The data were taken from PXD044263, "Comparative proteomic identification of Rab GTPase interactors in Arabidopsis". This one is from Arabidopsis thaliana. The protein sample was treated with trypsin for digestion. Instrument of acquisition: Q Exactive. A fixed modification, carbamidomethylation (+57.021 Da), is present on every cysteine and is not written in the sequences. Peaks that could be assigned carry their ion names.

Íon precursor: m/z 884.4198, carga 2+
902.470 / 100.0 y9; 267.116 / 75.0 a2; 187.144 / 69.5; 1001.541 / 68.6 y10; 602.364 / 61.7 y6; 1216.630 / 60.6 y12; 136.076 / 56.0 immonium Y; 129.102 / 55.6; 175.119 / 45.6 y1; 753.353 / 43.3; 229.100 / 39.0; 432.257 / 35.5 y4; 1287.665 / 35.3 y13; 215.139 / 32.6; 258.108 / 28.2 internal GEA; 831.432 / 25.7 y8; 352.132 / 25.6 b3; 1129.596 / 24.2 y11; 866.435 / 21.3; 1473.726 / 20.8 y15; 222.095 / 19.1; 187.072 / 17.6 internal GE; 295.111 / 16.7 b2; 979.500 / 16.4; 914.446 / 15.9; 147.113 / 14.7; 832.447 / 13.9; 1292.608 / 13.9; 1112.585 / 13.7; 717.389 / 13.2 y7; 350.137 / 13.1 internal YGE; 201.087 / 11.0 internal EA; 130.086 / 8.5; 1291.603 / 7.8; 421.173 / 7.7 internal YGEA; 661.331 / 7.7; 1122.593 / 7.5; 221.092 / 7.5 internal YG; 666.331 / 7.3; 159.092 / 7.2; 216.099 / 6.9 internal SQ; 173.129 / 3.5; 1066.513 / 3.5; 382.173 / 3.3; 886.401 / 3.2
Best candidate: MYGEASQVANDAVGSIR
Confidence: confident
Mods: none; Monoisotopic mass: 1766.8257 Da; Share of listed intensity explained: 64%; Bond coverage: 12 of 16; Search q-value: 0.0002; Measured neutral mass: 1766.825 Da; Order not fixed by the main ion series: M1-Y2, A12-V13, G14-I16